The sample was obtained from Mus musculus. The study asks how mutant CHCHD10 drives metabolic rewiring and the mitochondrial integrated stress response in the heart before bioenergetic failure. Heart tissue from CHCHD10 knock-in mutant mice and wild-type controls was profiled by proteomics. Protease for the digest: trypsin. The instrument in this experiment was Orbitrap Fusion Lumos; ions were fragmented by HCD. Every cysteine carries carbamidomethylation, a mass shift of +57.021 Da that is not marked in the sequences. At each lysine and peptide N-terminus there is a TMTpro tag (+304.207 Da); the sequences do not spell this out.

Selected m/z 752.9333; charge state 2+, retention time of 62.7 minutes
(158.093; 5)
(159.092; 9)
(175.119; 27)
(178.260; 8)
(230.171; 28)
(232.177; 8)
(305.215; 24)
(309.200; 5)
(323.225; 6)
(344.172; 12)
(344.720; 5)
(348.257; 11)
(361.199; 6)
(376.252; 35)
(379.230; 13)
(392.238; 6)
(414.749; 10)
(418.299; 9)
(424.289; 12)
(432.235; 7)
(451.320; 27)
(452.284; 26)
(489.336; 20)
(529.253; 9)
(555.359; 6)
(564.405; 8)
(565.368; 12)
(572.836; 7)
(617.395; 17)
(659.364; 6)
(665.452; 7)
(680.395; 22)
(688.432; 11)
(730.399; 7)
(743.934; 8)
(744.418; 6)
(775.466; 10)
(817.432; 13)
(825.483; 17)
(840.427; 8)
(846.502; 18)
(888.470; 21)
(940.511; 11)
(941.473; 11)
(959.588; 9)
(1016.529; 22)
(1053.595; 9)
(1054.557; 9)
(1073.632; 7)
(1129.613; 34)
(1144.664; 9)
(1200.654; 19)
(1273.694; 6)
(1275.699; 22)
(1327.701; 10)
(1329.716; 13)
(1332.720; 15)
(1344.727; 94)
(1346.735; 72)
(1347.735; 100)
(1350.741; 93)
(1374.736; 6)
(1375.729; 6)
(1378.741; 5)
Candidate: ALQASALNAWR (very high)
Mods: only the fixed ones; Formula: C61[13C]7H110N18[15N]2O18; Calculated mass: 1503.8483 Da; Matched intensity: 33%; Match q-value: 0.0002; Protein match: Fructose-bisphosphate aldolase C (Aldoc, P05063); Organism: Mus musculus; Residues whose order the peaks leave open: none
Assignments: 158.093 is y1-NH3; 159.092 is immonium W; 175.119 is y1; 305.215 is whole tag; 344.172 is y2-NH3; 348.257 is a1; 361.199 is y2; 376.252 is b1; 432.235 is y3; 489.336 is b2; 529.253 is y4-NH3; 617.395 is b3; 659.364 is y5; 688.432 is b4; 730.399 is y6; 743.934 is precursor-H2O²⁺; 744.418 is precursor-NH3²⁺; 775.466 is b5; 817.432 is y7; 846.502 is b6; 888.470 is y8; 959.588 is b7; 1016.529 is y9; 1073.632 is b8; 1129.613 is y10; 1144.664 is b9